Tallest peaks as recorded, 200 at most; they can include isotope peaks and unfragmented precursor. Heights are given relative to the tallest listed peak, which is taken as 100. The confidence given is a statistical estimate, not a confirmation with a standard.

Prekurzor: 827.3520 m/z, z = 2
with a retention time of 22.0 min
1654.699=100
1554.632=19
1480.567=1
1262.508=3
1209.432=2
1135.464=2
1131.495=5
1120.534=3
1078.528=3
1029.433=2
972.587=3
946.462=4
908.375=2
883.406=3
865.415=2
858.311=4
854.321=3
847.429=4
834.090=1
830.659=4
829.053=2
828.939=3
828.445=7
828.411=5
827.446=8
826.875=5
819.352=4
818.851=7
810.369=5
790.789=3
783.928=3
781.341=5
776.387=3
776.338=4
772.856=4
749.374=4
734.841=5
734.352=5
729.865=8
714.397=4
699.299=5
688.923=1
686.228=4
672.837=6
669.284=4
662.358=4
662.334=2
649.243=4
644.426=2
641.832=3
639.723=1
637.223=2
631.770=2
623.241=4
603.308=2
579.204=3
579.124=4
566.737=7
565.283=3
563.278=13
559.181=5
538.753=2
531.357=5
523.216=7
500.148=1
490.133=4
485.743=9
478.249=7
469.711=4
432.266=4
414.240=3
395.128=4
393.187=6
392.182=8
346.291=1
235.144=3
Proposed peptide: unassigned
Measured neutral mass: 1652.689 Da

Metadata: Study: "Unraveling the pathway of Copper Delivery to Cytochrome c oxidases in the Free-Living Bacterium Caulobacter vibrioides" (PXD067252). The material is from Caulobacter vibrioides NA1000. Sample details: strain: NA1000; material: whole cells. Proteins were cut into peptides with trypsin. Which instrument? timsTOF Pro.